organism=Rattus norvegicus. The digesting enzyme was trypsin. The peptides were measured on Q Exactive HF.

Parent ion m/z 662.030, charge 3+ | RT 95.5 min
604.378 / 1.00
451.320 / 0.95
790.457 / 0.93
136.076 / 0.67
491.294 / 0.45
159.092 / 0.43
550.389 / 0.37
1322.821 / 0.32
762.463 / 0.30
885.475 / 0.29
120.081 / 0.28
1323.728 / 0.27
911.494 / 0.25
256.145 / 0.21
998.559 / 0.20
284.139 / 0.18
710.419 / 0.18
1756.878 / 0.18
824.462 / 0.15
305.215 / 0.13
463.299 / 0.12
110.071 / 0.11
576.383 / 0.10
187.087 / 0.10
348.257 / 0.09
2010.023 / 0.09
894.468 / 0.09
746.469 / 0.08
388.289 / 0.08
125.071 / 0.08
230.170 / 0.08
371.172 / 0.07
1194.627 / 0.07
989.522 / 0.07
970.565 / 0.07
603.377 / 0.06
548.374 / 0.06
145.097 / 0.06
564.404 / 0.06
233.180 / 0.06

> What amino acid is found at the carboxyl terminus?
Lysine, K.

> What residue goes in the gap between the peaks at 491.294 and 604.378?
Difference 113.084, in line with leucine or isoleucine (L/I) (residue mass 113.084).

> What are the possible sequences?
(+304.21)-WLWPWSNC(+57.02)VK(+304.21)
Assignment confidence: 0.99

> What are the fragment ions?
W immonium at 159.092 | internal WP-CO at 256.145 | internal WP at 284.139 | cleaved tag at 305.215 | internal PWS at 371.172 | y1 at 451.320 | a1 at 463.299 | b1 at 491.294 | y2 at 550.389 | a2 at 576.383 | b2 at 604.378 | y3 at 710.419 | a3 at 762.463 | b3 at 790.457 | y4 at 824.462 | y5-NH3 at 894.468 | y5 at 911.494 | y7 at 1194.627

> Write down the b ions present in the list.
b1, b2 and b3.

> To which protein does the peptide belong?
Autophagy related 2A (Atg2a, A0A8I6A310), residues 4 to 13.